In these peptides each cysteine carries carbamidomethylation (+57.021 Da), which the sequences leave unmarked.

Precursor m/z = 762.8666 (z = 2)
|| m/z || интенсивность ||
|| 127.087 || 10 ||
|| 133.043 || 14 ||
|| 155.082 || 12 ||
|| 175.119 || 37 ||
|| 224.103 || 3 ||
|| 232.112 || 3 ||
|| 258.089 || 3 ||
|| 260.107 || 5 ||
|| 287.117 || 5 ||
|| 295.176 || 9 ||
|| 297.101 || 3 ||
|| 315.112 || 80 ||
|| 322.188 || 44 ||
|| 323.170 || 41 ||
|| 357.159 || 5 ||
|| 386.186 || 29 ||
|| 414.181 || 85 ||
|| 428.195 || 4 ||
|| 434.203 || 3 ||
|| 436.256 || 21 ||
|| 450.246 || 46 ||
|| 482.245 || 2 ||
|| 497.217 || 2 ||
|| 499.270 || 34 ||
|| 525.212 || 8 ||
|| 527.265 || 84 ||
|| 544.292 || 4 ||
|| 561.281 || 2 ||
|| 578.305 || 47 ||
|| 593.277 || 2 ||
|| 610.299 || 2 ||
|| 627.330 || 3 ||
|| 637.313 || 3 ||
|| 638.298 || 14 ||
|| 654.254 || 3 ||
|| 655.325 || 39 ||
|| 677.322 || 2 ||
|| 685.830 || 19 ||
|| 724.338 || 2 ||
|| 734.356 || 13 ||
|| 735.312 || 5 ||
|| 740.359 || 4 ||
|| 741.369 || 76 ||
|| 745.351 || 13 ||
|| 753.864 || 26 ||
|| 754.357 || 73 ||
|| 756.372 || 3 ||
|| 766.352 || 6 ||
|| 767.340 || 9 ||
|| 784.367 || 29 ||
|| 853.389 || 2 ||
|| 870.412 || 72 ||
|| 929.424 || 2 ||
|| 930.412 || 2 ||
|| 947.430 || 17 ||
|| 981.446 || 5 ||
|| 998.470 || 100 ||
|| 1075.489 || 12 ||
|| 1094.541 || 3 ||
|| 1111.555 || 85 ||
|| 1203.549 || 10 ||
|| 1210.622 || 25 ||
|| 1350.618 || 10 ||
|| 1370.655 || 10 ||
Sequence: GPCVLQEYQQFR
Probability: 99%
Elemental formula: C67H101N19O20S
Precursor error: -0.3 ppm
Bond coverage: 11 of 11
Precursor neutral mass: 1523.719 Da
Order not shown by the fragments: none
What each peak is: a2 (127.087); immonium C(cam) (133.043); b2 (155.082); y1 (175.119); internal CV-28 (232.112); internal PC (258.089); internal CV (260.107); a3 (287.117); b3-18 (297.101); b3 (315.112); y2 (322.188); internal PCV (357.159); a4 (386.186); b4 (414.181); y3 (450.246); a5 (499.270); b5 (527.265); y4-17 (561.281); y4 (578.305); a6 (627.330); b6-18 (637.313); b6-17 (638.298); b6 (655.325); y10-17^2 (677.322); y10^2 (685.830); y5-17 (724.338); y11^2 (734.356); y5 (741.369); parent-18^2 (753.864); parent-17^2 (754.357); a7 (756.372); b7-18 (766.352); b7-17 (767.340); b7 (784.367); y6-17 (853.389); y6 (870.412); b8-18 (929.424); b8-17 (930.412); b8 (947.430); y7-17 (981.446); y7 (998.470); b9 (1075.489); y8 (1111.555); b10 (1203.549); y9 (1210.622); b11 (1350.618); y10 (1370.655)

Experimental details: Sample details: run type: standard. Fragmentation type: HCD. No biological sample was used; the peptides were synthesised.